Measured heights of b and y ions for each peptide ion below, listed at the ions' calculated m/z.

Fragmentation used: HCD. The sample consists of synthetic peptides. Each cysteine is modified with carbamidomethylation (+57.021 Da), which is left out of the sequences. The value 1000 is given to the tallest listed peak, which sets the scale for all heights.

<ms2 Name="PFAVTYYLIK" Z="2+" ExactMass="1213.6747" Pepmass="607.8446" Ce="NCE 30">
<mz_values>147.113 245.128 260.197 316.166 373.281 415.234 536.344 699.408 800.455 842.408 899.524 970.561 1117.629</mz_values>
<intensity_values>400 730 200 640 100 190 130 100 430 100 450 1000 570</intensity_values>
<ion>"y1" "b2" "y2" "b3" "y3" "b4" "y4" "y5" "y6" "b7" "y7" "y8" "y9"</ion>
</ms2>

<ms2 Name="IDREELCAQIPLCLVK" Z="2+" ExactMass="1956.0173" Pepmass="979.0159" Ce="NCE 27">
<mz_values>147.113 246.181 359.265 519.296 558.261 614.803 729.433 799.887 856.429 864.960 905.963 987.456 1115.515 1228.599 1438.736 1711.851</mz_values>
<intensity_values>120 130 50 50 40 50 620 130 160 390 60 50 160 1000 70 50</intensity_values>
<ion>"y1" "y2" "y3" "y4" "b9²⁺" "b10²⁺" "y6" "b13²⁺" "b14²⁺" "y14²⁺" "b15²⁺" "b8" "b9" "b10" "b12" "b14"</ion>
</ms2>

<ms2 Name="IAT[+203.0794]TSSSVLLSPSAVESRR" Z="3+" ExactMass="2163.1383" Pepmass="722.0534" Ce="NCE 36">
<mz_values>175.119 185.128 418.252 494.762 551.304 607.846 657.380 700.896 717.400 744.412 787.928 838.452 901.485 988.517 990.516 1101.601 1214.685 1313.754 1487.818 1574.850</mz_values>
<intensity_values>550 740 480 200 370 650 360 520 50 860 1000 950 390 410 250 250 230 90 50 60</intensity_values>
<ion>"y1" "b2" "y3" "y9²⁺" "y10²⁺" "y11²⁺" "y12²⁺" "y13²⁺" "y6" "y14²⁺" "y15²⁺" "y16²⁺" "y8" "y9" "y17²⁺" "y10" "y11" "y12" "y14" "y15"</ion>
</ms2>

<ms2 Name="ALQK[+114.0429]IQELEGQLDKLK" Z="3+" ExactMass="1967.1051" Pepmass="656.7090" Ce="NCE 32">
<mz_values>147.113 185.128 260.197 313.187 334.708 372.734 388.292 398.737 401.245 463.259 465.766 503.319 519.801 522.308 555.325 584.322 586.830 616.403 650.859 668.409 707.401 733.404 744.461 796.468 801.483 828.470 854.965 892.499 925.510 930.525 949.041 1038.594 1043.609 1167.637 1172.652 1300.711 1413.795</mz_values>
<intensity_values>160 390 150 160 30 20 300 20 170 60 110 270 20 110 170 30 80 330 150 190 310 10 120 90 1000 550 30 370 200 830 30 50 310 20 260 180 110</intensity_values>
<ion>"y1" "b2" "y2" "b3" "b5²⁺" "y6²⁺" "y3" "b6²⁺" "y7²⁺" "b7²⁺" "y8²⁺" "y4" "b8²⁺" "y9²⁺" "b4" "b9²⁺" "y10²⁺" "y5" "y11²⁺" "b5" "y12²⁺" "b12²⁺" "y6" "b6" "y7" "y13²⁺" "b14²⁺" "y14²⁺" "b7" "y8" "y15²⁺" "b8" "y9" "b9" "y10" "y11" "y12"</ion>
</ms2>

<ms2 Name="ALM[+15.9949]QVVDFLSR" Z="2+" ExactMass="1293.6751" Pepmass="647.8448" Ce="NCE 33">
<mz_values>175.119 185.128 262.151 332.164 375.235 460.222 522.303 555.784 559.291 637.330 736.399 835.467 963.526 1110.561</mz_values>
<intensity_values>100 250 140 250 90 120 480 70 70 440 1000 540 500 70</intensity_values>
<ion>"y1" "b2" "y2" "b3" "y3" "b4" "y4" "y9²⁺" "b5" "y5" "y6" "y7" "y8" "y9"</ion>
</ms2>

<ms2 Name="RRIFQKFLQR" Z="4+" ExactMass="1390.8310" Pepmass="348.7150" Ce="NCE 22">
<mz_values>175.119 208.634 282.169 287.185 303.178 326.199 351.214 363.894 412.584 415.261 416.262 488.796 563.330</mz_values>
<intensity_values>52 17 52 17 224 138 69 34 34 1000 362 34 103</intensity_values>
<ion>"y1" "y3²⁺" "y4²⁺" "b4²⁺" "y2" "b7³⁺" "b5²⁺" "b8³⁺" "y9³⁺" "b6²⁺" "y3" "b7²⁺" "y4"</ion>
</ms2>

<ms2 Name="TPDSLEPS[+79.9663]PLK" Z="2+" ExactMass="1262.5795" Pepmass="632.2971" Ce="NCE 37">
<mz_values>147.113 199.108 260.197 314.135 357.250 401.167 621.301 643.293 950.459 1065.486</mz_values>
<intensity_values>1000 570 270 380 680 280 400 180 320 230</intensity_values>
<ion>"y1" "b2" "y2" "b3" "y3" "b4" "y5" "b6" "y8" "y9"</ion>
</ms2>

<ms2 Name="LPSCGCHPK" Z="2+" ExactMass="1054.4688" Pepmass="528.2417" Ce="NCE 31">
<mz_values>147.113 211.144 244.166 298.176 471.700 598.277 758.307 812.318 845.339 942.392</mz_values>
<intensity_values>50 90 330 30 1000 100 110 130 390 100</intensity_values>
<ion>"y1" "b2" "y2" "b3" "y8²⁺" "y5" "y6" "b7" "y7" "y8"</ion>
</ms2>

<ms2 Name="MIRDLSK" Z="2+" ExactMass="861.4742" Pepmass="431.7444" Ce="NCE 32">
<mz_values>147.113 234.145 245.132 258.634 347.229 358.692 366.224 401.233 462.256 516.260 618.357 629.344 716.376 731.441</mz_values>
<intensity_values>500 370 60 90 220 10 40 100 40 1000 240 440 630 260</intensity_values>
<ion>"y1" "y2" "b2" "b4²⁺" "y3" "b6²⁺" "y6²⁺" "b3" "y4" "b4" "y5" "b5" "b6" "y6"</ion>
</ms2>

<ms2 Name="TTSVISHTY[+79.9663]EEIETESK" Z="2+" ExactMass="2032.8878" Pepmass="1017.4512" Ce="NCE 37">
<mz_values>147.113 203.103 234.145 290.135 363.187 389.203 464.235 593.278 600.253 664.774 706.362 723.295 726.378 766.811 823.353 827.426 916.404 964.447 1199.498 1207.477 1308.524 1328.541 1441.625 1445.583 1532.615</mz_values>
<intensity_values>280 270 1000 170 180 190 500 330 90 120 190 180 90 210 80 120 80 80 160 140 220 470 90 80 140</intensity_values>
<ion>"y1" "b2" "y2" "b3" "y3" "b4" "y4" "y5" "b10²⁺" "b11²⁺" "y6" "y11²⁺" "b7" "y12²⁺" "y13²⁺" "b8" "y15²⁺" "y8" "b10" "y9" "y10" "b11" "b12" "y11" "y12"</ion>
</ms2>

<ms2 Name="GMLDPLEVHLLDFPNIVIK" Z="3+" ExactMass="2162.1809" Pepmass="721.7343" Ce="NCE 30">
<mz_values>147.113 189.069 260.197 302.153 359.265 417.180 654.887 683.445 704.422 768.943 825.485 830.513 874.011 931.525 945.540 988.067 1058.625 1171.708 1308.767 1407.836</mz_values>
<intensity_values>60 340 100 100 50 80 100 120 80 50 70 160 1000 350 140 290 170 120 110 20</intensity_values>
<ion>"y1" "b2" "y2" "b3" "y3" "b4" "y11²⁺" "y6" "y12²⁺" "y13²⁺" "y14²⁺" "y7" "y15²⁺" "y16²⁺" "y8" "y17²⁺" "y9" "y10" "y11" "y12"</ion>
</ms2>